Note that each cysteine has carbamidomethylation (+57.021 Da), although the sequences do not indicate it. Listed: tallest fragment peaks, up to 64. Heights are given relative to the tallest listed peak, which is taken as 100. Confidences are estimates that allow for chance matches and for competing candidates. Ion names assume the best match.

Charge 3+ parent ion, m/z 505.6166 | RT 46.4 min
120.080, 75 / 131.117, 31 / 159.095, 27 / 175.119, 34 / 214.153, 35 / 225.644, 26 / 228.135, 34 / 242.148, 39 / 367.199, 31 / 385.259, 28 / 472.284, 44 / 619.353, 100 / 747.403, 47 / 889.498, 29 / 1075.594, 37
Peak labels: 175.119 [y1]; 385.259 [y3]; 472.284 [y4]; 619.353 [y5]; 747.403 [y6]; 889.498 [y8]; 1075.594 [y10]; 242.148 [b2]; 228.135 [y4-NH3^2]; 214.153 [a2]; 120.080 [Imm-F]
Top hit: LQPTSVAAQFSPLR 0.99
Mods: none | Precursor error: +1.8 ppm | Share of listed intensity explained: 81% | Bonds covered: 8 of 13 | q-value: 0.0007 | Protein: uS12 prolyl 3-hydroxylase (C17G10.1, Q09973) | Order not fixed by the main ion series: L1-Q2, P3-T4, S5-V6, P12-L13

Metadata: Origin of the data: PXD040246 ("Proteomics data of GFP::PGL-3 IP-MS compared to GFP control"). Species sampled: Caenorhabditis elegans. Sample conditions: material: embryos; treatment: heat stress (26 °C); extract: GFP-Trap immunoprecipitation. Digested with trypsin. MS/MS on Orbitrap Exploris 480, fragmentation by HCD.